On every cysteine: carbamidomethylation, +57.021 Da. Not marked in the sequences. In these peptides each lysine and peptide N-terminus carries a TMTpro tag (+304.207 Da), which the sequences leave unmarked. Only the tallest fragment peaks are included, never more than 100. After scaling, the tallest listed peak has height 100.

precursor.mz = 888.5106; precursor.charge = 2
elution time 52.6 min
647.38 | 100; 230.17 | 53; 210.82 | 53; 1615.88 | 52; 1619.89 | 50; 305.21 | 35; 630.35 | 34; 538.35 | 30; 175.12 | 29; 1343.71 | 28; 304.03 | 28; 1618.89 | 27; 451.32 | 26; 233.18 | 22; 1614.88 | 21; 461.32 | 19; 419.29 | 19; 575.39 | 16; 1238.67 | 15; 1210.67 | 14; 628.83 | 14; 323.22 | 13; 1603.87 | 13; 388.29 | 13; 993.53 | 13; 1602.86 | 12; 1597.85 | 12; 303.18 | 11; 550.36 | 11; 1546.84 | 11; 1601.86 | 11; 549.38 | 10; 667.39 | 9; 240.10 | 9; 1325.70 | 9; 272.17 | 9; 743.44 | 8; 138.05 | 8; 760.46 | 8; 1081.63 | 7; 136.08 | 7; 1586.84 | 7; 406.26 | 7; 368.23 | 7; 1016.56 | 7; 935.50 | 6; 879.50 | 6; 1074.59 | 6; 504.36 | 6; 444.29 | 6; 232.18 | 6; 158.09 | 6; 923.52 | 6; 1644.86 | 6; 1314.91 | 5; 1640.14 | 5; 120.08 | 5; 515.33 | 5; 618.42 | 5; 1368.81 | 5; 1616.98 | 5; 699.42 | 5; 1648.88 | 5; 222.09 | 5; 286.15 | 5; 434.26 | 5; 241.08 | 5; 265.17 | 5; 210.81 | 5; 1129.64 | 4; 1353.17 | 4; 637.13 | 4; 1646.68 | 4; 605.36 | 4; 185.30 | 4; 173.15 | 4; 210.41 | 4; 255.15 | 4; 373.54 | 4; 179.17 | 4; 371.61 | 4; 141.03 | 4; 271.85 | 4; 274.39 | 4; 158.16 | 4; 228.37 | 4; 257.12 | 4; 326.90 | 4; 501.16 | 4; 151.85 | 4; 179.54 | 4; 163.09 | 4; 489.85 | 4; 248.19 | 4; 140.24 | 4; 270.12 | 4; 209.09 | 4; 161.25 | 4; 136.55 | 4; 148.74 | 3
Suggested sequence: RADLYSVESK
Reliability: high, 99%
Modifications: only the fixed ones
Molecular formula: C66[13C]14H132N16[15N]4O24
Theoretical neutral mass: 1775.0074 Da
Precursor error: -0.4 ppm
Intensity explained: 31%
Organism: Rattus norvegicus
Order not shown by the fragments: A2-D3, S6-V7
Labelled peaks:
b3	647.38
whole tag	305.21
b3-NH3	630.35
y2	538.35
y1	451.32
b1	461.32
b8	1238.67
a8	1210.67
b6-NH3	993.53
y3	667.39
b9	1325.70
b4-NH3	743.44
b4	760.46
imm(Y)	136.08
y6	1016.56
prec-H2O++	879.50
a2	504.36
b5	923.52
b2-NH3	515.33
y7	1129.64

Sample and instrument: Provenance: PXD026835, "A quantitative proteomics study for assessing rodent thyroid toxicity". Organism of origin: Rattus norvegicus. Conditions of this sample: strain: Wistar (RjHan:WI), male; material: liver; fraction: 2. Digestion was done with trypsin. Peptides were fragmented with HCD and the spectra were recorded on Q Exactive HF.